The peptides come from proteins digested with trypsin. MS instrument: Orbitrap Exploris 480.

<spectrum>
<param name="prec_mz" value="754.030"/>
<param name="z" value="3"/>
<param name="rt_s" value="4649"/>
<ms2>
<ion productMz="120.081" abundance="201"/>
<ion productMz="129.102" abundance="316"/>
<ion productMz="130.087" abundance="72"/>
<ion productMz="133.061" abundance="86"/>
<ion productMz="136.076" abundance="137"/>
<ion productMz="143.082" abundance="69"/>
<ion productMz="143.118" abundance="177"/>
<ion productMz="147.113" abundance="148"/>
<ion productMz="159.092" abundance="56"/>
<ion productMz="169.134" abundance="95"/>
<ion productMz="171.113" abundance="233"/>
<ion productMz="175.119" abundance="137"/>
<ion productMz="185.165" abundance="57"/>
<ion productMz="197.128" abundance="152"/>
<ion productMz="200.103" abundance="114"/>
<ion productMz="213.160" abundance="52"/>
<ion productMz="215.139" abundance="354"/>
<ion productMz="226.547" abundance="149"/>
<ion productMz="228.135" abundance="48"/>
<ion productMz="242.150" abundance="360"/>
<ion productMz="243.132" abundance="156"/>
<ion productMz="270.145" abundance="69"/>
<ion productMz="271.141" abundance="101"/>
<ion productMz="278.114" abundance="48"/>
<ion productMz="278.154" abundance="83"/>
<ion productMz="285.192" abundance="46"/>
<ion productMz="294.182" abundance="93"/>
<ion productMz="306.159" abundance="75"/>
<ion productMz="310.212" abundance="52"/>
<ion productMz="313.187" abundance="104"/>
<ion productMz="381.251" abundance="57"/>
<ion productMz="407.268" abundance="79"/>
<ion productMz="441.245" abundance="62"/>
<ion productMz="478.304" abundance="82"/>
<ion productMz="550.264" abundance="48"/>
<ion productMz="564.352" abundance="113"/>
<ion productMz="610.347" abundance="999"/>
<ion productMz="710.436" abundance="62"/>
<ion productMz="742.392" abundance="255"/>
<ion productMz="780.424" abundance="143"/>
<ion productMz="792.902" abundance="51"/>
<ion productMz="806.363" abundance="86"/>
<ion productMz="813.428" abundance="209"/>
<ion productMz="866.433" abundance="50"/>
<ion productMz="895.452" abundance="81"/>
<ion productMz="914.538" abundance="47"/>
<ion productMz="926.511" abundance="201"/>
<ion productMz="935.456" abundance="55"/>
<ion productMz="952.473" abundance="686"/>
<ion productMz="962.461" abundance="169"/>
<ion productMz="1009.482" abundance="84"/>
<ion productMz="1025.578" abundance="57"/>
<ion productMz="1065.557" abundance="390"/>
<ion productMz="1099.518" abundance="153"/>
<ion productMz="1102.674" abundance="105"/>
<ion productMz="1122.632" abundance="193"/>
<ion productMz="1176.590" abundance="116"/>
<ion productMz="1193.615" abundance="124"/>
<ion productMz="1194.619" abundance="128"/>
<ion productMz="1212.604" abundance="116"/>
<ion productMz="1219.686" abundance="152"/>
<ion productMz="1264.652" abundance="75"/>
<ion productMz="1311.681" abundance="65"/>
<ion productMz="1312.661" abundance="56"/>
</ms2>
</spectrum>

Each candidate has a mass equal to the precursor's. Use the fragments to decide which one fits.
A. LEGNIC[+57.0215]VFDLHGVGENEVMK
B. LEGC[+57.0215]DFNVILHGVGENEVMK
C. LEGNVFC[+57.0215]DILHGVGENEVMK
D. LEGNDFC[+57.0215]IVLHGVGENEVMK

D, which is LEGNDFC[+57.0215]IVLHGVGENEVMK.

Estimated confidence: very strong, 99%
Fragment matches: 120.081 immonium F; 129.102 y1-H2O; 130.087 y1-NH3; 147.113 y1; 215.139 a2; 243.132 b2; 278.154 y2; 550.264 y10^2+; 792.902 y14^2+; 806.363 y7; 866.433 y15^2+; 962.461 y9; 1009.482 y18^2+; 1099.518 y10; 1212.604 y11; 1311.681 y12